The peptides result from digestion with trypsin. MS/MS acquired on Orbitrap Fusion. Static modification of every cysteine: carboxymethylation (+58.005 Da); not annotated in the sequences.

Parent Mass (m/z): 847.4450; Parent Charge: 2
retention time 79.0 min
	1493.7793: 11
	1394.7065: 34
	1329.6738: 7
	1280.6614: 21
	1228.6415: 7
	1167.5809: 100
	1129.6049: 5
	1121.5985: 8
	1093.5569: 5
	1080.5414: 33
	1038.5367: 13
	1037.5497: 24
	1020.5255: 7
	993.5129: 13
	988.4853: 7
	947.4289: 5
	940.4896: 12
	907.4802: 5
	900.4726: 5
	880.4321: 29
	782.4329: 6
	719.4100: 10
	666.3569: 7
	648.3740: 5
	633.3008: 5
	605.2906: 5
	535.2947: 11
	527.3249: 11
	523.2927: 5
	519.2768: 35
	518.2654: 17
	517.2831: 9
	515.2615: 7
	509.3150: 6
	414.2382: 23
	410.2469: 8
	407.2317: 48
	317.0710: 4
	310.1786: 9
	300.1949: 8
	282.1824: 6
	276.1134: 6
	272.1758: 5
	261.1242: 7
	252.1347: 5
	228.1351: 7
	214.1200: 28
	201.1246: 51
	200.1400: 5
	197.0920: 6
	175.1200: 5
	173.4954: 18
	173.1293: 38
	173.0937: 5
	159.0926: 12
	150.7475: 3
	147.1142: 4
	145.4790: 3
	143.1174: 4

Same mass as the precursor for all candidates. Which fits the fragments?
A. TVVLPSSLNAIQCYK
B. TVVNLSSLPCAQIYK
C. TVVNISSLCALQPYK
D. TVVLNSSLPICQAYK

It's C: TVVNISSLCALQPYK. Ion matches (b and y): 6 for A, 13 for B, 17 for C and 11 for D.

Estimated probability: 99%
Marked peaks: 147.1142 y1, 173.1293 a2, 200.1400 NI-28 internal, 201.1246 b2, 214.1200 VN internal, 228.1351 NI internal, 261.1242 PY internal, 282.1824 b3-18, 300.1949 b3, 310.1786 y2, 407.2317 y3, 414.2382 b4, 509.3150 b5-18, 517.2831 y4-18, 518.2654 y4-17, 527.3249 b5, 535.2947 y4, 648.3740 y5, 719.4100 y6, 880.4321 y7, 993.5129 y8, 1080.5414 y9, 1167.5809 y10, 1280.6614 y11, 1394.7065 y12, 1493.7793 y13